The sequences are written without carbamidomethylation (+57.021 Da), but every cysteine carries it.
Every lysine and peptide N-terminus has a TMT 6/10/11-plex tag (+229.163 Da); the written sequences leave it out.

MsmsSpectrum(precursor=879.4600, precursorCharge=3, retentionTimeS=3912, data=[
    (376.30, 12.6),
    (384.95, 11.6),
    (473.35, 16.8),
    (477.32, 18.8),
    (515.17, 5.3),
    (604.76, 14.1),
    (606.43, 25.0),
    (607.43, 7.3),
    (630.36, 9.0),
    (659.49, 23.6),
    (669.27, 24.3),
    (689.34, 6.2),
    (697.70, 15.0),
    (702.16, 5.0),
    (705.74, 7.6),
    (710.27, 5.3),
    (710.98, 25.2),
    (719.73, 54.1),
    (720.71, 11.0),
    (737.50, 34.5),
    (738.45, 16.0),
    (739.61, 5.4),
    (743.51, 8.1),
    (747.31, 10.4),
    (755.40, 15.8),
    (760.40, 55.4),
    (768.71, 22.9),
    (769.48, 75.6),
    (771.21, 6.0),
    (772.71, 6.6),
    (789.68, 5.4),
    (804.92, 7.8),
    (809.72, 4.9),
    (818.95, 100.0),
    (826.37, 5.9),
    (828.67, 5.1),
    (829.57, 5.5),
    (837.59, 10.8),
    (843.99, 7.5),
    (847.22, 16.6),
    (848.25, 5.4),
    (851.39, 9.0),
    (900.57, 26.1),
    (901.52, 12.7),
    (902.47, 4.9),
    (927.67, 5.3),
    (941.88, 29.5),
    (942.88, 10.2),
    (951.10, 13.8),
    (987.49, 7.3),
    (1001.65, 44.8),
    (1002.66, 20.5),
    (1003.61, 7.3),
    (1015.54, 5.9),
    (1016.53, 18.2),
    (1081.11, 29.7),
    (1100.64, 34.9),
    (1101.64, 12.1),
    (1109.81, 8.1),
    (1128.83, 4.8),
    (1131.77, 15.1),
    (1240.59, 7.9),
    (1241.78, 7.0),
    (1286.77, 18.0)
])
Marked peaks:
y1: 376.30
b5^2: 384.95
y2: 477.32
y3: 606.43
y3 isotope: 607.43
b9^2: 669.27
b10^2: 719.73
y4: 737.50
y4 isotope: 738.45
y5: 900.57
y5 isotope: 901.52
y6: 1001.65
y6 isotope: 1002.66
y7: 1100.64
y7 isotope: 1101.64
Top hit: VARPDFYEETVVTYMETK
Match probability: 99%
Mods: only the fixed ones | Formula: C114[13C]8H188N24[15N]2O36S | Theoretical neutral mass: 2635.3609 Da

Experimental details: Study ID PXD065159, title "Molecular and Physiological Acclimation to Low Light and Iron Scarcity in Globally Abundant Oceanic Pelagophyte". The material is from Pelagomonas calceolata. The digesting enzyme was trypsin. The instrument in this experiment was LTQ Orbitrap Velos; ions were fragmented by CID. Fragment m/z values are accurate only to about 0.5.